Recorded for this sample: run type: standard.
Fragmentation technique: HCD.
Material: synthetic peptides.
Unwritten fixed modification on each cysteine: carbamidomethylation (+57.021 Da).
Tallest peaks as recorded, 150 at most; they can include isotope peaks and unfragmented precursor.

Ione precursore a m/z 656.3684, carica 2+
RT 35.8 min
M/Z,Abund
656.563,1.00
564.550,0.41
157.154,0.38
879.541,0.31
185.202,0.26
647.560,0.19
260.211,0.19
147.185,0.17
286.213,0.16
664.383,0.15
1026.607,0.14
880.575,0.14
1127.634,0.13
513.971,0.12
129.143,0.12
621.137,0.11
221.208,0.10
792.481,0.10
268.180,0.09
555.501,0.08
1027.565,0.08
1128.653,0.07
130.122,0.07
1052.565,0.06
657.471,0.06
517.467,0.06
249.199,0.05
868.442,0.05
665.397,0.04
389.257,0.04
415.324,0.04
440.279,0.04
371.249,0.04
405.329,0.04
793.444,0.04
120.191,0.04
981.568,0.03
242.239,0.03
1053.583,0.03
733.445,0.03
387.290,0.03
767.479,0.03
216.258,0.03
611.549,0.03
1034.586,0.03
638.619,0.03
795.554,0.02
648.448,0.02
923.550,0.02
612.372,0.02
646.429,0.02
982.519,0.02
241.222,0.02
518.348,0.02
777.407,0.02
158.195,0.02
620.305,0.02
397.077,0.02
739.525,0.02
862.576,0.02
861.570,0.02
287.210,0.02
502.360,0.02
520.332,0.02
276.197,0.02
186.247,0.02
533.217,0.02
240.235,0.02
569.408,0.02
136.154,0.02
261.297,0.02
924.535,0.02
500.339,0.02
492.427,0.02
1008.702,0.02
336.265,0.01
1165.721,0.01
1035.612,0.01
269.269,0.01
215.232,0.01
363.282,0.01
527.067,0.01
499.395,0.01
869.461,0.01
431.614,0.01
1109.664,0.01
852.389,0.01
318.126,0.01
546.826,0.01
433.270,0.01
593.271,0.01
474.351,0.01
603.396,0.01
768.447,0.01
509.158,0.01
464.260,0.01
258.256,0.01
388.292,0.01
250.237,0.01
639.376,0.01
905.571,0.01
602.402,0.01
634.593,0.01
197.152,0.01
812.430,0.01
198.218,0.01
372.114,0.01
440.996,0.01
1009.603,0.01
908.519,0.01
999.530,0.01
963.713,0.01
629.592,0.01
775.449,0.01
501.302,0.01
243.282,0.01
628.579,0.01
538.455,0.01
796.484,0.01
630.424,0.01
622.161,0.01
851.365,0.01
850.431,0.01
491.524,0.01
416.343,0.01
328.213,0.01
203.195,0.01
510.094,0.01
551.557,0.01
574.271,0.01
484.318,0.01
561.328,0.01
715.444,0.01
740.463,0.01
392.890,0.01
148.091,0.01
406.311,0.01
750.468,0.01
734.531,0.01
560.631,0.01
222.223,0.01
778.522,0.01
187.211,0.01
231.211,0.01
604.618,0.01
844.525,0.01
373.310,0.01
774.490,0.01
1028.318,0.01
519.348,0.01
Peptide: ALTFSKFQELK - tentative, 60%
Neutral mass: 1310.722 Da
Peaks accounted for: [(775.45, "y6-NH3")]